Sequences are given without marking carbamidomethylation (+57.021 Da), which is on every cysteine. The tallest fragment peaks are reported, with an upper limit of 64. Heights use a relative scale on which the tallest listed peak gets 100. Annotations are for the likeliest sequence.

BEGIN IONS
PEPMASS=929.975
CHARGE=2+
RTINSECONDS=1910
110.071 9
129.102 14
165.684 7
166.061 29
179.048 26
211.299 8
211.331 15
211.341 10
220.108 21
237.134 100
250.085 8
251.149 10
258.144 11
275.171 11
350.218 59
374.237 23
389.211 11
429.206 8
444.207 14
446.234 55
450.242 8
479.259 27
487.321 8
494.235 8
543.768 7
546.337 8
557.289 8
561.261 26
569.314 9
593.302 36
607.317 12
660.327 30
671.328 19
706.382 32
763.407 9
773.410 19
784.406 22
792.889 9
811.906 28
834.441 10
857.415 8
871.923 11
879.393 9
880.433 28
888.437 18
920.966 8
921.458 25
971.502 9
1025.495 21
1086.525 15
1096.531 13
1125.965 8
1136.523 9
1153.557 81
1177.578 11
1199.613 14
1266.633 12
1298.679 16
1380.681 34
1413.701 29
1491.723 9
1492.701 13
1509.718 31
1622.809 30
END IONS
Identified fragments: imm. H = 110.071, y1-H2O = 129.102, b2 = 237.134, internal-HL = 251.149, y2-NH3 = 258.144, y2 = 275.171, b3 = 350.218, y3 = 389.211, y4-NH3 = 429.206, y4 = 446.234, b4 = 479.259, internal-HLEN = 494.235, b10^2 = 543.768, y5 = 561.261, b5 = 593.302, y6 = 660.327, b6 = 706.382, b7 = 763.407, y7 = 773.410, b15^2 = 792.889, y15^2 = 811.906, b8 = 834.441, y16-NH3^2 = 871.923, y16^2 = 880.433, y8 = 888.437, precursor-H2O^2 = 920.966, precursor-NH3^2 = 921.458, b9 = 971.502, y9 = 1025.495, b10 = 1086.525, y10 = 1096.531, y11-NH3 = 1136.523, y11 = 1153.557, b11 = 1199.613, y12 = 1266.633, b12 = 1298.679, y13 = 1380.681, b13 = 1413.701, y14-H2O = 1491.723, y14-NH3 = 1492.701, y14 = 1509.718, y15 = 1622.809
Candidates:
* VHLENIGAHDIVDGNQK 99%
Modified residues: none | Formula: C79H127N25O27 | Explained intensity: 77% | Backbone bonds with an ion: 15 of 16 | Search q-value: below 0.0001 | Source protein: Spectrin beta chain (LOC116290061, A0A6P8HCV3) | Residues: 166-182

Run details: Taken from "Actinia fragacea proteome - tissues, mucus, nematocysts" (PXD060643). Source species: Actinia fragacea. The sample: material: nematocysts; extract: SDT buffer protein extract, trypsin digest. The proteins had been digested by trypsin. The measurements were made on Q Exactive HF.